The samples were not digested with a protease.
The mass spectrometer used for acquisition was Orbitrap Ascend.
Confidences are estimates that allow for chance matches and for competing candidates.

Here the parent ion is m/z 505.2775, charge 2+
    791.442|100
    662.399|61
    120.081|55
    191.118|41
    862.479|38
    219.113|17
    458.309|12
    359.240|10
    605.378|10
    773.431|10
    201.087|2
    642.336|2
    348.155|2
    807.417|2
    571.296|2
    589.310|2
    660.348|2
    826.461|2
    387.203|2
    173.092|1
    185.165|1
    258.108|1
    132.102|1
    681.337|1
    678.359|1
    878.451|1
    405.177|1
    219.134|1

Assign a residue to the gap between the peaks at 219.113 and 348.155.
Here the gap is 129.042, a match for glutamate (E) with its residue mass of 129.043.

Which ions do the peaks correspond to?
y1 132.102, y3 359.240, y4 458.309, y5 605.378, y6 662.399, y7 791.442, y8 862.479, b2 219.113, b3 348.155, b4 405.177, b7 807.417, b8 878.451, y7-H2O 773.431, a2 191.118, int(AE-CO) 173.092, int(AE) 201.087, int(AEG) 258.108, immonium F 120.081

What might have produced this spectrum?
FAEGFVRAL
Confidence: secure

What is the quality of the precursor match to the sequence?
The expected m/z is 505.2769, making the error +1.2 ppm.